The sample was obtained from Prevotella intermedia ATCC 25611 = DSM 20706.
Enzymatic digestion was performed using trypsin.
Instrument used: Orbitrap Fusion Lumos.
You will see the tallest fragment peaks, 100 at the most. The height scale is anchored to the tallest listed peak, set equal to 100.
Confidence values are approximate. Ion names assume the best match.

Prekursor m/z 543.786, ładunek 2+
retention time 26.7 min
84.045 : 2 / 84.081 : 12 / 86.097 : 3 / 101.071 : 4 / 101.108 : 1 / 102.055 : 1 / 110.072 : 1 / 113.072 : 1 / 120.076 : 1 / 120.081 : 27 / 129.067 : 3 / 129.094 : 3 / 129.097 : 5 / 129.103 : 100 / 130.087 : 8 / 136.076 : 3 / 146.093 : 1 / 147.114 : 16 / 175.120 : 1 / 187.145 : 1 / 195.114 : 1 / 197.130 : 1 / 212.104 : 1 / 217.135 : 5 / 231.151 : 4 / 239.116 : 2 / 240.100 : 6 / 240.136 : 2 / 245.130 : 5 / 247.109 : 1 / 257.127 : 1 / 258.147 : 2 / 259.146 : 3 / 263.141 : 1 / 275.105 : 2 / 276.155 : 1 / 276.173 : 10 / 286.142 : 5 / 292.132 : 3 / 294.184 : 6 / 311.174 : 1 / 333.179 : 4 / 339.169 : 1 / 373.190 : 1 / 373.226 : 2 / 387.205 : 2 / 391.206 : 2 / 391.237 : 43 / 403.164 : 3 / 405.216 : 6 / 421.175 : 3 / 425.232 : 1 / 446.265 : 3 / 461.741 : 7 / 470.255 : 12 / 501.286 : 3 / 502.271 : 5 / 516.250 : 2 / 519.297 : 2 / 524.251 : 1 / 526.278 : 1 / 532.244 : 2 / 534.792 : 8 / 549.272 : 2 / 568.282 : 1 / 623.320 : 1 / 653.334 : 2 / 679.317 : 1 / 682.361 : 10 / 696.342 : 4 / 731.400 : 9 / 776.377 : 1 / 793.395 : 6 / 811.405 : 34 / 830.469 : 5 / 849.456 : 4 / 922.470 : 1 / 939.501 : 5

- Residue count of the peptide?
  8 residues in total.

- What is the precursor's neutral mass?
  Computed: 1085.557 Da. Method: (m/z − 1.00728) × 2.

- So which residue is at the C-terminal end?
  Lysine, i.e. K.

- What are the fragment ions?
  - 147.114: y1
- 294.184: y2
- 391.237: y3
- 519.297: y4
- 682.361: y5
- 811.405: y6
- 939.501: y7
- 470.255: y7^2
- 276.173: b2
- 405.216: b3
- 568.282: b4
- 696.342: b5
- 793.395: b6
- 129.103: y1-H2O
- 130.087: y1-NH3
- 373.226: y3-H2O
- 501.286: y4-H2O
- 502.271: y4-NH3
- 922.470: y7-NH3
- 461.741: y7-NH3^2
- 259.146: b2-NH3
- 387.205: b3-H2O
- 679.317: b5-NH3
- 217.135: int(PF-CO)
- 240.136: int(KE-H2O)
- 245.130: int(PF)
- 258.147: int(KE)
- 292.132: int(YQ)
- 373.190: int(QPF)
- 403.164: int(EYQ-H2O)
- 421.175: int(EYQ)
- 549.272: int(KEYQ)
- 84.045: Imm-E-H2O
- 84.081: Imm-K-NH3
- 101.071: Imm-Q
- 101.108: Imm-K
- 102.055: Imm-E
- 120.081: Imm-F
- 136.076: Imm-Y

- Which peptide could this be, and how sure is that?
  FKEYQPFK 0.99
Another precursor seems to contribute: QQVGEVLGEK, charge 2, m/z 543.79; its peaks: b2 257.127, y2 276.155, y3 333.179, y4 446.265, y7 731.400, y8 830.469